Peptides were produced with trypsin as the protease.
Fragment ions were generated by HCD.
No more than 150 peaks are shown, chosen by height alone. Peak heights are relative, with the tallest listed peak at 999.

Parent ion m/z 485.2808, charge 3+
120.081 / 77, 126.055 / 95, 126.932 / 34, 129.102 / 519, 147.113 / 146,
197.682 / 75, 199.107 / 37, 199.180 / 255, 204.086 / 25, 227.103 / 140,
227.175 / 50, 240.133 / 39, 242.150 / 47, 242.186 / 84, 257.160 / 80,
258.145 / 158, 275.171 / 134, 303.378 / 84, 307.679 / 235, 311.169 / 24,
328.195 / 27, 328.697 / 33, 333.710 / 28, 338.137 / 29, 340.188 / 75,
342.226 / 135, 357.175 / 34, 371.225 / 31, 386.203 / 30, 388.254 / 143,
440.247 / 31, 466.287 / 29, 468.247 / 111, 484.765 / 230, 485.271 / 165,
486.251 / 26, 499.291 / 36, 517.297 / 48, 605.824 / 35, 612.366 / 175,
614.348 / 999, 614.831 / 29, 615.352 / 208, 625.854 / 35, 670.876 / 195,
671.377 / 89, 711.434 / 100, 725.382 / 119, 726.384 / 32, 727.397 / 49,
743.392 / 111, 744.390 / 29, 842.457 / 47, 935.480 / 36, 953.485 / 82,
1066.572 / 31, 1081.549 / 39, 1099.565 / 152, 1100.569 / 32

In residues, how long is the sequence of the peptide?
Number of residues: 12.

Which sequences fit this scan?
ILKEQVEPEIQK
Match probability: 99%

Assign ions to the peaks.
147.11 y1+, 275.17 y2+, 388.25 y3+, 517.30 y4+, 614.35 y5+, 307.68 y5++, 743.39 y6+, 842.46 y7+, 1099.57 y9+, 670.88 y11++, 227.18 b2+, 612.37 b5+, 711.43 b6+, 1066.57 b9+, 129.10 y1-H2O+, 257.16 y2-H2O+, 258.15 y2-NH3+, 371.23 y3-NH3+, 499.29 y4-H2O+, 725.38 y6-H2O+, 953.49 y8-NH3+, 1081.55 y9-H2O+, 605.82 y10-NH3++, 199.18 a2+, 199.11 int EP-CO, 227.10 int EP, 242.15 int IQ, 242.19 int LK, 340.19 int PEI, 357.18 int EQV, 386.20 int KEQ, 468.25 int PEIQ, 485.27 int KEQV, 615.35 y5+ isotope, 671.38 y11++ isotope, 726.38 y6-H2O+ isotope, 744.39 y6+ isotope, 1100.57 y9+ isotope

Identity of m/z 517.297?
Ion y4+ is the peak at m/z 517.297: the last 4 residues (EIQK), charge 1+.

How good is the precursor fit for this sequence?
Taking 485.2802 as the calculated m/z, the error equals +1.2 ppm.

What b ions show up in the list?
b2, b5, b6 and b9.